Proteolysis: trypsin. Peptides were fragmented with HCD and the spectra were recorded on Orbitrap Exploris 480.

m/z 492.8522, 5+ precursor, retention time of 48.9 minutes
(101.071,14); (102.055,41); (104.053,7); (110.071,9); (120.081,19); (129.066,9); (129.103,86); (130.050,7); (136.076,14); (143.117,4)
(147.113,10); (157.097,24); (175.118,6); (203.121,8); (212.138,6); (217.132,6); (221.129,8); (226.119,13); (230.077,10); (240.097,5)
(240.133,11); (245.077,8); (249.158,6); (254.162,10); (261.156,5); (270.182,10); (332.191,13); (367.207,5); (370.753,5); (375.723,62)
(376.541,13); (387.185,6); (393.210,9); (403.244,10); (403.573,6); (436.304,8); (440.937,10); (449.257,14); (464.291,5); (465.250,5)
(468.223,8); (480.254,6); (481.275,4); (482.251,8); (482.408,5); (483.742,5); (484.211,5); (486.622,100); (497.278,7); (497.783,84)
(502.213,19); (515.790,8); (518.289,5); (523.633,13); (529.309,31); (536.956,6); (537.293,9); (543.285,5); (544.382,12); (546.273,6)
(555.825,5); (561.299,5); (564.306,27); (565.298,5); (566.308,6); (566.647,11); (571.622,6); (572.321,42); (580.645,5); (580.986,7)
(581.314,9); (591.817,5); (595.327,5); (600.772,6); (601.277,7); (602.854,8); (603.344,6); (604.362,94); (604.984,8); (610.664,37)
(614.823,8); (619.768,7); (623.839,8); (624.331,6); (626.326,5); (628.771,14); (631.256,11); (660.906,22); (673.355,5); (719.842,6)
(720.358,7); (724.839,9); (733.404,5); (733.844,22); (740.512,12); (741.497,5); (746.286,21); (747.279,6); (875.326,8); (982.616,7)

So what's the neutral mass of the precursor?
Take the m/z, subtract 1.00728, multiply what remains by 5, and you get 2459.225 Da.

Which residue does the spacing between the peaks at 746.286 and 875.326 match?
The gap is 129.040, which matches glutamate (E), residue mass 129.043.

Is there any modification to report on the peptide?
No modifications to list.

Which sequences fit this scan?
KEEDEDEQPRPIPFPRPQPR (almost certain)

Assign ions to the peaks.
y1 (175.118); y4 (497.278); y6^2 (375.723); y7^2 (449.257); y8^2 (497.783); y8^3 (332.191); y10^2 (602.854); y12^3 (486.622); y13^3 (529.309); y14^3 (572.321); y15^3 (610.664); b3 (387.185); b4 (502.213); b5 (631.256); b6 (746.286); b7 (875.326); b10^2 (628.771); b12^2 (733.844); y2-18 (254.162); y4-17 (480.254); y6-17 (733.404); y6-17^2 (367.207); b2-18 (240.133); b4-18 (484.211); b10-18^2 (619.768); b12-18^2 (724.839); QP internal (226.119); ED internal (245.077); immonium Q (101.071); immonium E (102.055); immonium F (120.081)

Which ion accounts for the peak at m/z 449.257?
The peak at m/z 449.257 comes from y7^2, that is, the last 7 residues (FPRPQPR), charge 2+.